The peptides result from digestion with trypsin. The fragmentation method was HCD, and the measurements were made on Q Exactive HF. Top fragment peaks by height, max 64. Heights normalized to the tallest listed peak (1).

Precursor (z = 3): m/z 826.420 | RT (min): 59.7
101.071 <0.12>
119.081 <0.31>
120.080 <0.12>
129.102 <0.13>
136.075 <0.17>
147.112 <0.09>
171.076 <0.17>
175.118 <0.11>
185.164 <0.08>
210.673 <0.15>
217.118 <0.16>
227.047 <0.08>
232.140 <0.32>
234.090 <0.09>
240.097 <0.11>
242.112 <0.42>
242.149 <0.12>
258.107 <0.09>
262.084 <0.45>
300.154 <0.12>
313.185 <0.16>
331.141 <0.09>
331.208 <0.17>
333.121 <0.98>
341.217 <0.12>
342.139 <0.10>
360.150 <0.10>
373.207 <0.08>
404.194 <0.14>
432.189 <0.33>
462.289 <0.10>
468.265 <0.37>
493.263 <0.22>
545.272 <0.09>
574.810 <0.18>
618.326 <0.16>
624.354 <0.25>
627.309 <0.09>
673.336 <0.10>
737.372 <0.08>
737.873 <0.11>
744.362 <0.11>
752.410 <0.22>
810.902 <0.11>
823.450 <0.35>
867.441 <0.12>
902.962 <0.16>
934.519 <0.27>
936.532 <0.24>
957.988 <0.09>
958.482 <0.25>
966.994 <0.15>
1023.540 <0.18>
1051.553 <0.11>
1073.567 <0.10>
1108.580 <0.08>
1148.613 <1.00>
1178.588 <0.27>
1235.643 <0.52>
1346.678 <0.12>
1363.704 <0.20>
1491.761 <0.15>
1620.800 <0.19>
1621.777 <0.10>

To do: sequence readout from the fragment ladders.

The neutral mass is 2476.238 Da for the 3+ precursor at m/z 826.420.

y series, read from the C-terminus, beginning at water plus a proton (19.018):
y1 175.118: +156.100 = R
y2 232.140: +57.022 = G
y3 331.208: +99.068 = V
y4 468.265: +137.057 = H
y(n) 624.354: +156.089 = a gap that could be R, or G + V
y(n) 752.410: +128.056 = Q
y(n) 823.450: +71.040 = A
y(n) 936.532: +113.082 = L/I
y(n) 1051.553: +115.021 = D
y(n) 1148.613: +97.060 = P
y(n) 1235.643: +87.030 = S
y(n) 1363.704: +128.061 = Q
y(n) 1491.761: +128.057 = Q
y(n) 1620.800: +129.039 = E
From the final y ion to the full peptide (MH+): 856.45 = an open gap

The b ladder begins at 1.007 (a proton) and is read from the N-terminus:
b2 262.084: +261.077 = a gap that could be C(+57.02) + T, or M(+15.99) + N
b3 333.121: +71.037 = A
b4 432.189: +99.068 = V
b5 545.272: +113.083 = L/I
b6 673.336: +128.064 = Q
b7 744.362: +71.026 = A

Across the two ladders, b 744.362 to the complement of y 1620.800: 113.09 = L/I

The steps fix [261.077]AVLQALEQQSPDLAQ[156.089]HVGR, where a mass stands for residues that they leave open. L stands for leucine or isoleucine, which have the same mass.

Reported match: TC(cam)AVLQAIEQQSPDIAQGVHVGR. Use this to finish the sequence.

Gap 261.077 -> TC(cam) (261.078)
Gap 156.089 -> GV (156.090)
Whole peptide: calculated 2476.249 Da, measured 2476.238.

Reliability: very strong, 99%
Labelled peaks: {"175.118": "y1", "232.140": "y2", "331.208": "y3", "468.265": "y4", "624.354": "y6", "752.410": "y7", "823.450": "y8", "936.532": "y9", "1051.553": "y10", "1148.613": "y11", "574.810": "y11++", "1235.643": "y12", "618.326": "y12++", "1363.704": "y13", "1491.761": "y14", "1620.800": "y15", "810.902": "y15++", "867.441": "y16++", "902.962": "y17++", "966.994": "y18++", "1023.540": "y19++", "1108.580": "y21++", "262.084": "b2", "333.121": "b3", "432.189": "b4", "545.272": "b5", "673.336": "b6", "744.362": "b7", "1346.678": "y13-NH3", "737.372": "y14-H2O++", "737.873": "y14-NH3++", "957.988": "y18-H2O++", "958.482": "y18-NH3++", "234.090": "a2", "404.194": "a4", "240.097": "int EQ-H2O", "242.149": "int LQ", "258.107": "int EQ", "300.154": "int DIA", "313.185": "int LQA", "331.141": "int C(cam)AV", "341.217": "int VLQ", "101.071": "imm(Q)"}